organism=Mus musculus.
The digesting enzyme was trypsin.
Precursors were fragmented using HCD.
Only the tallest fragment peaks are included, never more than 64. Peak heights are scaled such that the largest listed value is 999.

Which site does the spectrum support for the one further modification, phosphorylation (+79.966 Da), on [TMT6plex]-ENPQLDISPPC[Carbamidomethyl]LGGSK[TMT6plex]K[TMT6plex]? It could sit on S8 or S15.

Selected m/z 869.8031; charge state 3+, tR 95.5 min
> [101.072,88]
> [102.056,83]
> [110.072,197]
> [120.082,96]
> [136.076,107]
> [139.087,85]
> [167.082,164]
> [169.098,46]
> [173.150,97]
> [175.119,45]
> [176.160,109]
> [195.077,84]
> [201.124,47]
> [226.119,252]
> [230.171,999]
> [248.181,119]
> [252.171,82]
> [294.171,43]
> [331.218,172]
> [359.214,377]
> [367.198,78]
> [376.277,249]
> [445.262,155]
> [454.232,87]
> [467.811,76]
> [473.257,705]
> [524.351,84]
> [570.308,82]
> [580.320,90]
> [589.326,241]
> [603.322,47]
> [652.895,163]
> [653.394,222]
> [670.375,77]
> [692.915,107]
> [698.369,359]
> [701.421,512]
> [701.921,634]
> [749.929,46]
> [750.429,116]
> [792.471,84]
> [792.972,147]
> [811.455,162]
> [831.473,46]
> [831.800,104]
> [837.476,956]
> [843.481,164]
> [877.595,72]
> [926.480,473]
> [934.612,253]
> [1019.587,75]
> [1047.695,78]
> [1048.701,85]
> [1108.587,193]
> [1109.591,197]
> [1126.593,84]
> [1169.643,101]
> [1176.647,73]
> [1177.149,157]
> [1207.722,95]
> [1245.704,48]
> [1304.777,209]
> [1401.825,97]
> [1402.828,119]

S8 bears the modification, and the peptide is [TMT6plex]-ENPQLDIS[Phospho]PPC[Carbamidomethyl]LGGSK[TMT6plex]K[TMT6plex]. Placement on S8 fits y9 2+ at 701.421, y5 at 934.612 and y8 at 1304.777; placement on S15 does not.

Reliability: confident, 99%
Fragment matches: y1 at 376.277 | y4 at 877.595 | y5 at 934.612 | y5 2+ at 467.811 | y6 at 1047.695 | y6 2+ at 524.351 | y7 at 1207.722 | y8 at 1304.777 | y8 2+ at 652.895 | y9 at 1401.825 | y9 2+ at 701.421 | b1 at 359.214 | b2 at 473.257 | b3 at 570.308 | b4 at 698.369 | b5 at 811.455 | b6 at 926.480 | y9-NH3 2+ at 692.915 | y11-H3PO4 2+ at 792.471 | b8-H3PO4 at 1108.587 | a1 at 331.218 | a2 at 445.262 | a4 at 670.375 | internal PQ at 226.119 | internal PQLD at 454.232 | Q immonium at 101.072 | E immonium at 102.056 | cleaved tag at 230.171 | y8 2+ isotope at 653.394 | y9 2+ isotope at 701.921 | y11-H3PO4 2+ isotope at 792.972 | y6 isotope at 1048.701 | b8-H3PO4 isotope at 1109.591 | y9 isotope at 1402.828